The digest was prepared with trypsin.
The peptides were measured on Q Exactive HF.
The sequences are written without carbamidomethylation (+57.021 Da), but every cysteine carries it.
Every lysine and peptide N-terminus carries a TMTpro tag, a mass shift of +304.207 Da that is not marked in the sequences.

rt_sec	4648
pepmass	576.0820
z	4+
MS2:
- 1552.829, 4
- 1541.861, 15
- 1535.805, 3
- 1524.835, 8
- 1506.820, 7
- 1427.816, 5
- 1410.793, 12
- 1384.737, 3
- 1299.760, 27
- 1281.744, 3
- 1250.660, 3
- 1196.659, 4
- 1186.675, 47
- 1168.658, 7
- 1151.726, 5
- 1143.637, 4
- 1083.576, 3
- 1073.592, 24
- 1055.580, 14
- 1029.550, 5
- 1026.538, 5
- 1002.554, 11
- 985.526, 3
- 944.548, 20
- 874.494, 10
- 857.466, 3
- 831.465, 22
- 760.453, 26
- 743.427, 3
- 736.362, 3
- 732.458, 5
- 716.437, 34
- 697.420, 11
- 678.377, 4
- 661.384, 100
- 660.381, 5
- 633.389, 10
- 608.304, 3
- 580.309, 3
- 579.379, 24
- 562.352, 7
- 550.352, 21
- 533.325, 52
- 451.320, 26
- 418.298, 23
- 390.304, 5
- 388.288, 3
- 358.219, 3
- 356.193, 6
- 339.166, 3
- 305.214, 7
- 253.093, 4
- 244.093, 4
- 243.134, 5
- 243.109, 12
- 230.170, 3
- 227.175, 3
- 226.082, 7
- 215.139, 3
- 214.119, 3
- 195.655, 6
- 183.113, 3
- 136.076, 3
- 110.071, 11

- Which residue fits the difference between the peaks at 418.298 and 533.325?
  The peaks are 115.027 apart, matching aspartate (D) with residue mass 115.027.

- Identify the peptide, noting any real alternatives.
  IDQVNQLLELDHQK, 99%

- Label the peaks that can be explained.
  {"110.071": "imm. H", "214.119": "internal VN", "215.139": "internal LE-CO", "227.175": "internal LL", "243.109": "internal NQ", "243.134": "internal LE", "244.093": "internal DQ", "253.093": "internal DH", "305.214": "tag ion", "356.193": "internal NQL", "390.304": "a1", "418.298": "b1", "451.320": "y1", "533.325": "b2", "562.352": "y2-NH3", "579.379": "y2", "633.389": "a3", "661.384": "b3", "716.437": "y3", "732.458": "a4", "743.427": "b4-NH3", "760.453": "b4", "831.465": "y4", "857.466": "b5-NH3", "874.494": "b5", "944.548": "y5", "985.526": "b6-NH3", "1002.554": "b6", "1055.580": "y6-H2O", "1073.592": "y6", "1168.658": "y7-H2O", "1186.675": "y7", "1281.744": "y8-H2O", "1299.760": "y8", "1410.793": "y9-NH3", "1427.816": "y9", "1524.835": "y10-NH3", "1541.861": "y10"}

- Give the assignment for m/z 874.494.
  The signal at m/z 874.494 is annotated b5: the first 5 residues (IDQVN), charge 1+.

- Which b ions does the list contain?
  b1, b2, b3, b4, b5 and b6.